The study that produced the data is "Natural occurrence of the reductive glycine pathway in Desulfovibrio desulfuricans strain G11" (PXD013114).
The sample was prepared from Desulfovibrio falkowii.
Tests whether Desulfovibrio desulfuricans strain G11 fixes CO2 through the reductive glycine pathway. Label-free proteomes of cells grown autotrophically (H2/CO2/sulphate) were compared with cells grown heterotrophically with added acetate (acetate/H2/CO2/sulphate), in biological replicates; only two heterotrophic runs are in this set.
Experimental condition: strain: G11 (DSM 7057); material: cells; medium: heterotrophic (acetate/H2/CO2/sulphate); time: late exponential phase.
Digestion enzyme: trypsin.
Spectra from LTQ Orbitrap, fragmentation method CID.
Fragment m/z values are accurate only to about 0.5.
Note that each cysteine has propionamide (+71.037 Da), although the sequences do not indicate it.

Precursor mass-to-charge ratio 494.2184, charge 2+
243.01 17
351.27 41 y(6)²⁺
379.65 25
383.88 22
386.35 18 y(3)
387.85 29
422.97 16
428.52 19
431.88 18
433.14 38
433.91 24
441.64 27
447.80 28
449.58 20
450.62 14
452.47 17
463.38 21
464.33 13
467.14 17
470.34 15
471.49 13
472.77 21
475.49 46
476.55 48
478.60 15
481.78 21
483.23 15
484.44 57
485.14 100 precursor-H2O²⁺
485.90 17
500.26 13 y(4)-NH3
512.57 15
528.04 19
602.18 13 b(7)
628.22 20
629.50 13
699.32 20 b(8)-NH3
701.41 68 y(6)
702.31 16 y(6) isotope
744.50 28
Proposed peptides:
  GGGDPSMNPR | 0.90
Modified residues: none
Molecular formula: C38H62N14O15S
Theoretical neutral mass: 986.4240 Da
Precursor mass error: -1.8 ppm
Bond coverage: 2 of 9
Source protein: Probable transcriptional regulatory protein Defa_21470 (Defa_21470, A0ABQ0EA30)